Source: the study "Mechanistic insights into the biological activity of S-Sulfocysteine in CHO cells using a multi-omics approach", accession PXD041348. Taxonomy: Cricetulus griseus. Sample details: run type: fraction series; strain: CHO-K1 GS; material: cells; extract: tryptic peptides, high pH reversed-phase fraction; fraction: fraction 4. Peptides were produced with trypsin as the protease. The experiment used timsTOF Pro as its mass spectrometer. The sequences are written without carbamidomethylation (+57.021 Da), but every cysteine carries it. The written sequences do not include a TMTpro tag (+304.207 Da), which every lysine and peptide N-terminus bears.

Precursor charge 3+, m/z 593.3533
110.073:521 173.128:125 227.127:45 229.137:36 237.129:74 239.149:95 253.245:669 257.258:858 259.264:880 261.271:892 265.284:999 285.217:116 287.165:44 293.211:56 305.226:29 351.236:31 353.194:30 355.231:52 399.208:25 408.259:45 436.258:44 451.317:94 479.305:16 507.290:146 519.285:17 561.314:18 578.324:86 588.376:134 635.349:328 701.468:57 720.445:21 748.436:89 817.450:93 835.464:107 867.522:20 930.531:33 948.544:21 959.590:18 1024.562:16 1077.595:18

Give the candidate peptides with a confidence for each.
MAAGISLELHK
How sure: very high

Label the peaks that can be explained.
110.07 -> imm H; 635.35 -> b4; 507.29 -> b2; 588.38 -> y2; 835.46 -> b6; 451.32 -> y1; 817.45 -> b6-H2O; 748.44 -> b5; 578.32 -> b3; 701.47 -> y3; 408.26 -> a1; 436.26 -> b1; 930.53 -> b7-H2O; 351.24 -> y3 2+; 948.54 -> b7; 1077.60 -> b8; 479.31 -> a2

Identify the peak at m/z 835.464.
The ion b6 accounts for m/z 835.464: the first 6 residues (MAAGIS), charge 1+.

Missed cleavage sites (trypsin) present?
None were missed.